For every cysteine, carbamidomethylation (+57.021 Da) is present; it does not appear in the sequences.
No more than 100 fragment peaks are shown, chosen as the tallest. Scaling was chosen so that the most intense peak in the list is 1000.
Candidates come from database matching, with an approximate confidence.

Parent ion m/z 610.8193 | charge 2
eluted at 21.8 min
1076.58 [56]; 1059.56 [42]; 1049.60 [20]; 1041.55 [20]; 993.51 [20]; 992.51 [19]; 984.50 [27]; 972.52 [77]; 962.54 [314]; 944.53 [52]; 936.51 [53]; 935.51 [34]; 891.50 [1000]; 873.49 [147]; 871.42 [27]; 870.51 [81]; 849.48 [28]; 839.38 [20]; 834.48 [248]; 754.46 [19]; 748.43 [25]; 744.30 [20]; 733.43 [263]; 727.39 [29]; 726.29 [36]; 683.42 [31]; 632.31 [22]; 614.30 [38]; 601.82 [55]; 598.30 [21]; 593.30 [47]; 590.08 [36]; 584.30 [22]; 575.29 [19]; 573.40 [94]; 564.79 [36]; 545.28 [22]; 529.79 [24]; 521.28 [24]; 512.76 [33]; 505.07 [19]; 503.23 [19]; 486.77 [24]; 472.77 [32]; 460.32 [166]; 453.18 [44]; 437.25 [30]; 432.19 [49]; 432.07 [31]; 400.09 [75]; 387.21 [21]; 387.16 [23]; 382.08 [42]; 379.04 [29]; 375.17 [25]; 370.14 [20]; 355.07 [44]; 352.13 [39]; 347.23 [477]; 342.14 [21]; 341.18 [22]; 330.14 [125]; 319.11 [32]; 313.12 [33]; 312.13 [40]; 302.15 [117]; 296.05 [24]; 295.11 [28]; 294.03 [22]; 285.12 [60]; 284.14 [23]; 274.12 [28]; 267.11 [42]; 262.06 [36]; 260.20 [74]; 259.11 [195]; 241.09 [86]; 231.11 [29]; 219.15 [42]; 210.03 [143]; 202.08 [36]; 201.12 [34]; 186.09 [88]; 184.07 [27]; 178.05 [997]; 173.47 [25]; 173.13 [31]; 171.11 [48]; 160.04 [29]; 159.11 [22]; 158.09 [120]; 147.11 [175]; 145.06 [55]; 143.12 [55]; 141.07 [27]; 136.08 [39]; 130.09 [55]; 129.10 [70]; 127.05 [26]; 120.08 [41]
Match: GSNAGTCLISLK
Confidence: 0.99
Next best: nothing close
PTMs: only the fixed ones
Molecular formula: C50H89N15O18S
Intensity explained: 61%
Bonds covered: 10 of 11
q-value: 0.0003
Species: Kuenenia stuttgartiensis
Order taken from the database: G1-S2
Fragment ions: y(1) at 147.11, y(2) at 260.20, y(3) at 347.23, y(4) at 460.32, y(5) at 573.40, y(6) at 733.43, y(7) at 834.48, y(8) at 891.50, y(9) at 962.54, y(10) at 1076.58, b(2) at 145.06, b(3) at 259.11, b(4) at 330.14, b(5) at 387.16, y(1)-H2O at 129.10, y(1)-NH3 at 130.09, y(8)-H2O at 873.49, y(8)-H2O^2+ at 437.25, y(9)-H2O at 944.53, y(9)-H2O^2+ at 472.77, y(10)-NH3 at 1059.56, y(10)-H2O^2+ at 529.79, b(2)-H2O at 127.05, b(3)-H2O at 241.09, b(4)-H2O at 312.13, b(4)-NH3 at 313.12, b(5)-NH3 at 370.14, b(8)-NH3 at 744.30, a(3) at 231.11, a(4) at 302.15, p-H2O^2+ at 601.82, internal NA-CO at 158.09, internal IS-CO at 173.13, internal SN-H2O at 184.07, internal NA at 186.09, internal IS at 201.12, internal SN at 202.08, internal CL at 274.12, internal GTC at 319.11, internal TCL at 375.17, internal CLI at 387.21, internal GTCL at 432.19

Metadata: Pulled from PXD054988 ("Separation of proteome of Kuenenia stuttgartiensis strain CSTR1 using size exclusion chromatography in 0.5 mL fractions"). Species sampled: Candidatus Kuenenia stuttgartensis. Experimental condition: run type: fraction series; strain: CSTR1; material: cell extract; extract: size exclusion fraction F3 (0.5 mL); fraction: F3. Protein digestion was performed with trypsin. Fragmentation by HCD; spectra measured on Orbitrap Fusion.